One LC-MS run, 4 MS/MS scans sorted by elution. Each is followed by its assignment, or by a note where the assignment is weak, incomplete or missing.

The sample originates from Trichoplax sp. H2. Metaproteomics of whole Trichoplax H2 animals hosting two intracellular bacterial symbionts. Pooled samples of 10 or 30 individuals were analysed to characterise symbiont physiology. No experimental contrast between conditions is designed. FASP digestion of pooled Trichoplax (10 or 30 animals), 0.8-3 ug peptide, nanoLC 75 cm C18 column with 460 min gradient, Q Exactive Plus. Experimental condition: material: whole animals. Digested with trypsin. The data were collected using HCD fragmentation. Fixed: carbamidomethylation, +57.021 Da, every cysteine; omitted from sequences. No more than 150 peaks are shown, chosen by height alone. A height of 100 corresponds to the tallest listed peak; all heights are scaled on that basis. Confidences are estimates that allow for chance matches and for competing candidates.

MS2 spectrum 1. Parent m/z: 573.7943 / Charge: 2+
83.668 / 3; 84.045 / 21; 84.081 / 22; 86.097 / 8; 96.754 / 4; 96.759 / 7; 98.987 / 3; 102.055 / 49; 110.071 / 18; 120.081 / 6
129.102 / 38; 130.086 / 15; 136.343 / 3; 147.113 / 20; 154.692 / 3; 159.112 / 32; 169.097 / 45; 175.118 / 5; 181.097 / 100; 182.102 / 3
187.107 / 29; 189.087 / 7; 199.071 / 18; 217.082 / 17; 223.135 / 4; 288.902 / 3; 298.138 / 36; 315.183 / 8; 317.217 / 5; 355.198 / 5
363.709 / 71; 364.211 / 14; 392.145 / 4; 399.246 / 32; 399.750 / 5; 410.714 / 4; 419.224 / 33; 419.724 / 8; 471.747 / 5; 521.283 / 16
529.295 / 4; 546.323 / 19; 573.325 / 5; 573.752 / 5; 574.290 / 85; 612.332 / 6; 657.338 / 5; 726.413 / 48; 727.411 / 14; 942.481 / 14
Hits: no peptide assigned

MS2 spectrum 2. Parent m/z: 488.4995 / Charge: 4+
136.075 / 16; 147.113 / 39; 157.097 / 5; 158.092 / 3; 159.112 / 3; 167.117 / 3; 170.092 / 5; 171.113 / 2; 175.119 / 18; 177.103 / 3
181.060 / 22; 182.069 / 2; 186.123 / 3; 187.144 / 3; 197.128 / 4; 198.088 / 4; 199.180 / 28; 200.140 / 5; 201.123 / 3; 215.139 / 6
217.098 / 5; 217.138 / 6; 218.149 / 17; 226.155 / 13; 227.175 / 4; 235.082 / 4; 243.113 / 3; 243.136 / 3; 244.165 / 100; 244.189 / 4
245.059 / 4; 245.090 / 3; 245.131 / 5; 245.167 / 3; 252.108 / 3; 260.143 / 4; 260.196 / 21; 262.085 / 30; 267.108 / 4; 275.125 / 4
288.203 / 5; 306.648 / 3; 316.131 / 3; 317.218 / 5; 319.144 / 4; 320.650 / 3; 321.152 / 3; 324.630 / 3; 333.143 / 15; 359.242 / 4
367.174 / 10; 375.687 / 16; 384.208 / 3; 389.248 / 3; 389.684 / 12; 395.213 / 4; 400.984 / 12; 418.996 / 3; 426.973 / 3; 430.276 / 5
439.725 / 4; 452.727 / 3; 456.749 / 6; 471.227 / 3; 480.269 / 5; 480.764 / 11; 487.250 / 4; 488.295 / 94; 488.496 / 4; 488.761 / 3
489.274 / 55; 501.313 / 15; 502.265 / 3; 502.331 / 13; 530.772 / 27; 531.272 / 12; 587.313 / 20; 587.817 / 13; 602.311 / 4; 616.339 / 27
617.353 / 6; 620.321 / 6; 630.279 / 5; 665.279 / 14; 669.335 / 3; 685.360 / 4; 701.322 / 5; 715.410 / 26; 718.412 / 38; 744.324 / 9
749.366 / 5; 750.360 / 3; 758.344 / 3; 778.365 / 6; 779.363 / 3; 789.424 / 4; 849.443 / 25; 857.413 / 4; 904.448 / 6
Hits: no confident match

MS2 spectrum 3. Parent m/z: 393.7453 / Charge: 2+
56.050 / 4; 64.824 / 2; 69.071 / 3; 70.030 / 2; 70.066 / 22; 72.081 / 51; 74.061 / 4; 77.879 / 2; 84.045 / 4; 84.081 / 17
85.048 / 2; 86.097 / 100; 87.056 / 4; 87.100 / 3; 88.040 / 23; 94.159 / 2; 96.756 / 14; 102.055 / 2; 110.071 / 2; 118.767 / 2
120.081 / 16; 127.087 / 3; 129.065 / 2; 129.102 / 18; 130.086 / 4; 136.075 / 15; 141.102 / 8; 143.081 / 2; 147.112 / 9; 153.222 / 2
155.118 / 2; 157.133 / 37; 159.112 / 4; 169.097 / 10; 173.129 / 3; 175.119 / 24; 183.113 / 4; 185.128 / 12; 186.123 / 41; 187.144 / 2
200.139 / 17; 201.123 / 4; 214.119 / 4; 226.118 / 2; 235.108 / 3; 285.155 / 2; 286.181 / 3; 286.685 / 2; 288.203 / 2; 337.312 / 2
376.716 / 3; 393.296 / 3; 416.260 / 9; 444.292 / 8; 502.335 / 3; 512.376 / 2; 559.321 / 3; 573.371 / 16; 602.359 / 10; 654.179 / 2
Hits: unidentified

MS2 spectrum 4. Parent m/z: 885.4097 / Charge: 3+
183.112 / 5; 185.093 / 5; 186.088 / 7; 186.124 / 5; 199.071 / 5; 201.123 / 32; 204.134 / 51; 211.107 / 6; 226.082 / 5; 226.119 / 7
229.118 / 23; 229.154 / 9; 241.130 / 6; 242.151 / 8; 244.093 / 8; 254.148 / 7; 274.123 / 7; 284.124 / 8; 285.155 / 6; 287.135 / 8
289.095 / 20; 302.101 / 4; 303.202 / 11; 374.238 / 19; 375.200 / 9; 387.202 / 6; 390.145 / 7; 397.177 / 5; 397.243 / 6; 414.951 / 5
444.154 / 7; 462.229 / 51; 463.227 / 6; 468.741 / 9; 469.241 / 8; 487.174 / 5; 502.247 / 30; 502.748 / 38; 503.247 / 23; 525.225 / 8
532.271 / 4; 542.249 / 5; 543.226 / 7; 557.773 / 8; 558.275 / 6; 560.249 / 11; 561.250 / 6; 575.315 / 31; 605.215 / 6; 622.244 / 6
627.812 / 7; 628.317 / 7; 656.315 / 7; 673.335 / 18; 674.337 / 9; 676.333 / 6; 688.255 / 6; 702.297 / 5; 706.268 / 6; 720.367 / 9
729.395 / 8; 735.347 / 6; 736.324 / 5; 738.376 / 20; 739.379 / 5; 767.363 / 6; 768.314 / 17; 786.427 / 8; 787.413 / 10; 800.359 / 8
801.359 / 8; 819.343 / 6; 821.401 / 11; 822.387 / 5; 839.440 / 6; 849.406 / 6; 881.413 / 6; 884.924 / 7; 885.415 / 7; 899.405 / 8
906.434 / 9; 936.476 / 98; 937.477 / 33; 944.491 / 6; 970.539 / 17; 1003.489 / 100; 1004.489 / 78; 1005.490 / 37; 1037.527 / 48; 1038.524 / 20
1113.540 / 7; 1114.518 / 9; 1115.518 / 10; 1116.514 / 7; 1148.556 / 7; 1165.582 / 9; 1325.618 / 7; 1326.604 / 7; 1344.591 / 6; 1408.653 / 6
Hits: no peptide assigned